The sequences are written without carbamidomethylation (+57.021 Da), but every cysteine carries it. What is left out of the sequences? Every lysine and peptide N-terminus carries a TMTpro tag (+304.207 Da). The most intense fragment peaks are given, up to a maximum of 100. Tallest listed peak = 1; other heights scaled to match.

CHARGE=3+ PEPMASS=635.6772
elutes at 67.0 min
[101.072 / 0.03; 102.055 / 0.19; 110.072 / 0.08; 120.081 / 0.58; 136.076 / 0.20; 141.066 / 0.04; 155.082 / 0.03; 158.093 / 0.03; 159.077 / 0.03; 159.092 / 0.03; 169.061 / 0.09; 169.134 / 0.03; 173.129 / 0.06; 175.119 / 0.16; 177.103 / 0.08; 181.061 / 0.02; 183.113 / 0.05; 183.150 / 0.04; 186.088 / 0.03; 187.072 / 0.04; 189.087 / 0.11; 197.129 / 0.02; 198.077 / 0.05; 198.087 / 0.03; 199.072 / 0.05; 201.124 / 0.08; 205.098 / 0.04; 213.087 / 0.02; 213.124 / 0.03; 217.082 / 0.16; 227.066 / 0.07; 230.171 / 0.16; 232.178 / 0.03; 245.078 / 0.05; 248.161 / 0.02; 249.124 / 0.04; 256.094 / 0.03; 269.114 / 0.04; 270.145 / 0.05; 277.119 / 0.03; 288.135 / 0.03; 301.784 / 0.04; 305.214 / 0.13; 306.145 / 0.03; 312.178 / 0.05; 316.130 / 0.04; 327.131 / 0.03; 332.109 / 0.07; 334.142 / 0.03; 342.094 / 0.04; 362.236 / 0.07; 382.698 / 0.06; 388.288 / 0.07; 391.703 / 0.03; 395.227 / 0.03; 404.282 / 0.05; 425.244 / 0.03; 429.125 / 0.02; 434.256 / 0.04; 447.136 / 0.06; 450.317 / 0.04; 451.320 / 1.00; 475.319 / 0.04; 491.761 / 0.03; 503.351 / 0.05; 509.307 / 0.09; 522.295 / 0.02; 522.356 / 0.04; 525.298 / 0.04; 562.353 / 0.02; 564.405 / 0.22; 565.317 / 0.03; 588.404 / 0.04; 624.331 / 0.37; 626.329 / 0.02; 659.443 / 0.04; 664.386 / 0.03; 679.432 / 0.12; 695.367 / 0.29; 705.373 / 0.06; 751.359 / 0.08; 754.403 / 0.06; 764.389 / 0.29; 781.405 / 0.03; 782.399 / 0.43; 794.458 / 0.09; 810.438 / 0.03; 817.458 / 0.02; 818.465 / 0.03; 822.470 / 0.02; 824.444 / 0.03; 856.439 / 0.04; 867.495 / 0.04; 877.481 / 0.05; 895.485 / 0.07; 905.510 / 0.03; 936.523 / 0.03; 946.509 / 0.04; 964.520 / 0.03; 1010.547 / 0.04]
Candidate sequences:
- GFDASLSEDDIK | 99%
Monoisotopic mass: 1904.0024 Da
Bond coverage: 10 of 11
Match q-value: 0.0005
Ion assignments: 451.320 y1 | 564.405 y2 | 679.432 y3 | 794.458 y4 | 362.236 b1 | 509.307 b2 | 624.331 b3 | 695.367 b4 | 782.399 b5 | 895.485 b6 | 764.389 b5-H2O | 877.481 b6-H2O | 754.403 a5 | 867.495 a6 | 141.066 int. AS-H2O | 159.077 int. AS | 173.129 int. SL-CO | 183.113 int. SL-H2O | 187.072 int. DA | 189.087 int. SE-CO | 199.072 int. SE-H2O | 201.124 int. SL | 217.082 int. SE | 227.066 int. ED-H2O | 245.078 int. ED | 332.109 int. SED | 334.142 int. FDA | 447.136 int. SEDD | 102.055 imm(E) | 120.081 imm(F) | 305.214 tag ion

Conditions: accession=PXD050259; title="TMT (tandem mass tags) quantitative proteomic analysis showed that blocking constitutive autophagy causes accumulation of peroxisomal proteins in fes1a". Sample species: Arabidopsis thaliana. Proteolysis was carried out with trypsin. Run on Q Exactive HF, fragmented with HCD.